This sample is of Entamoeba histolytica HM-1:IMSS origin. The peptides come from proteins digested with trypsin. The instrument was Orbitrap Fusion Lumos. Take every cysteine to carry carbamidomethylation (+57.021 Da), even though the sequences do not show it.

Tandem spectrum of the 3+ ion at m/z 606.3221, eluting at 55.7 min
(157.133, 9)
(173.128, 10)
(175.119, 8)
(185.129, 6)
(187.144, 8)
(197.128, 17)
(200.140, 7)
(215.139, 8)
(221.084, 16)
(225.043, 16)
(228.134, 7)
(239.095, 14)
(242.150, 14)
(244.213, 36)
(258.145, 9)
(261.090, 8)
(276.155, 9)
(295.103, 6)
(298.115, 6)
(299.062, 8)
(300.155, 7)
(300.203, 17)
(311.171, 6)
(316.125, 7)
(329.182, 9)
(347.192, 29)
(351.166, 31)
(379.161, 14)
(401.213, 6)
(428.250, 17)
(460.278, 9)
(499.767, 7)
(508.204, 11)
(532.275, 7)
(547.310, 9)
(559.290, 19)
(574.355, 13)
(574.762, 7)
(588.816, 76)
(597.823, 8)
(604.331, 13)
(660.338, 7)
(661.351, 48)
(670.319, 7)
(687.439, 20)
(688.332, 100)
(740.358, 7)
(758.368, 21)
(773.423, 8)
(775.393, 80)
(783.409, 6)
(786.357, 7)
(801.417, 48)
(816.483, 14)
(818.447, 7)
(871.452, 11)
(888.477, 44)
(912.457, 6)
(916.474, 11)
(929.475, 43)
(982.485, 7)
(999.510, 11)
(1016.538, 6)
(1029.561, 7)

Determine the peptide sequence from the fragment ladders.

The precursor ion at m/z 606.3221 carries charge 3+, so its neutral mass is 1815.944 Da.

From a start of water plus a proton (19.018), the y ions read from the C-terminal end:
y2 276.155: +257.137 = tentatively E + K, or R + T, order unknown
y3 347.192: +71.037 = A
y4 460.278: +113.086 = L/I
y5 547.310: +87.032 = S
y6 604.331: +57.021 = G
y7 661.351: +57.020 = G
y8 775.393: +114.042 = N
y9 888.477: +113.084 = L/I
y10 1016.538: +128.061 = Q
Beyond the last y ion, up to the whole peptide (MH+): 800.41 = a gap, not read here

b ions in order from the N-terminus, measured from a proton (1.007):
b2 200.140: +199.133 = tentatively A + K, order unknown
b3 329.182: +129.042 = E
b4 428.250: +99.068 = V
b5 559.290: +131.040 = M
b6 688.332: +129.042 = E
b7 801.417: +113.085 = L/I
b8 929.475: +128.058 = Q

Together the steps give [gap 199.133]EVMELQLNGGSLA[gap 257.137], with each open stretch written as its mass. Mass does not tell L from I, so L stands for either.

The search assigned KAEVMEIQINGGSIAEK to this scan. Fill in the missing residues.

- KA: calculated 199.132, observed 199.133
- EK: calculated 257.138, observed 257.137
Peptide mass: 1815.940 Da (calculated).

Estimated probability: 0.99
Peak annotations: 157.13 internal-IA-CO | 185.13 internal-IA | 200.14 b2 | 228.13 internal-IN | 242.15 internal-IQ | 258.15 y2-H2O | 261.09 internal-ME | 276.16 y2 | 300.16 internal-AEV | 311.17 b3-H2O | 316.13 internal-NGGS | 329.18 b3 | 347.19 y3 | 401.21 b7++ | 428.25 b4 | 460.28 y4 | 499.77 y10-H2O++ | 547.31 y5 | 559.29 b5 | 604.33 y6 | 660.34 a6 | 661.35 y7 | 670.32 b6-H2O | 688.33 b6 | 758.37 y8-NH3 | 773.42 a7 | 775.39 y8 | 783.41 b7-H2O | 801.42 b7 | 871.45 y9-NH3 | 888.48 y9 | 912.46 b8-NH3 | 929.48 b8 | 999.51 y10-NH3 | 1016.54 y10